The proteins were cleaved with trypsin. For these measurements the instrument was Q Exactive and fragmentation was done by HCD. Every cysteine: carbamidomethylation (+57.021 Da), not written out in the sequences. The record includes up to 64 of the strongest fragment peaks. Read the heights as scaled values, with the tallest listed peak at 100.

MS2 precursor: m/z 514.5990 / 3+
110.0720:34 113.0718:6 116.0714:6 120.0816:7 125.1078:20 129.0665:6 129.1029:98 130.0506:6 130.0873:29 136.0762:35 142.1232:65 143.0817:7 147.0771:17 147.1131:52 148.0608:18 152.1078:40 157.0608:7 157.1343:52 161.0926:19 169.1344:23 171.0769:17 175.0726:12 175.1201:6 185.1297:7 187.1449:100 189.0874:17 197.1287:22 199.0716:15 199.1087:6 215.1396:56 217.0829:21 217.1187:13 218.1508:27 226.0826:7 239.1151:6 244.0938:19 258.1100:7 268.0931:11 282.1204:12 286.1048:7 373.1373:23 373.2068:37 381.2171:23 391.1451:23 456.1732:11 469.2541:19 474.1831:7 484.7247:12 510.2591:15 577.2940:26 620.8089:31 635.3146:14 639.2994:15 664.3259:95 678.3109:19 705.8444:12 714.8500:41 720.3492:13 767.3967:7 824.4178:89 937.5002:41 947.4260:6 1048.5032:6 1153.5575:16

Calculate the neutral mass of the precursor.
1540.775 Da, calculated as (m/z − 1.00728) × 3.

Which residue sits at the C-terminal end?
K (lysine).

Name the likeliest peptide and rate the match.
LTSSSEIGKEEYAK
Confidence: 99%
Alternative assignments: none in contention

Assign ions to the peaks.
y1-H2O = 129.10 | y1-NH3 = 130.09 | imm(Y) = 136.08 | internal-SS-CO = 147.08 | y1 = 147.11 | internal-SS-H2O = 157.06 | internal-TS-CO = 161.09 | internal-TS-H2O = 171.08 | internal-SS = 175.07 | a2 = 187.14 | internal-TS = 189.09 | b2-H2O = 197.13 | internal-SE-H2O = 199.07 | b2 = 215.14 | internal-SE = 217.08 | y2 = 218.15 | y3 = 381.22 | internal-SSSE = 391.15 | y8++ = 469.25 | y4 = 510.26 | y10++ = 577.29 | y11++ = 620.81 | y5 = 639.30 | y12++ = 664.33 | y13-H2O++ = 705.84 | y13++ = 714.85 | y6 = 767.40 | y7 = 824.42 | y8 = 937.50

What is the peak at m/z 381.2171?
The annotation at m/z 381.2171 is y3, which stands for the last 3 residues (YAK), charge 1+.

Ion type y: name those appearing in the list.
y1, y2, y3, y4, y5, y6, y7, y8, y10, y11, y12 and y13.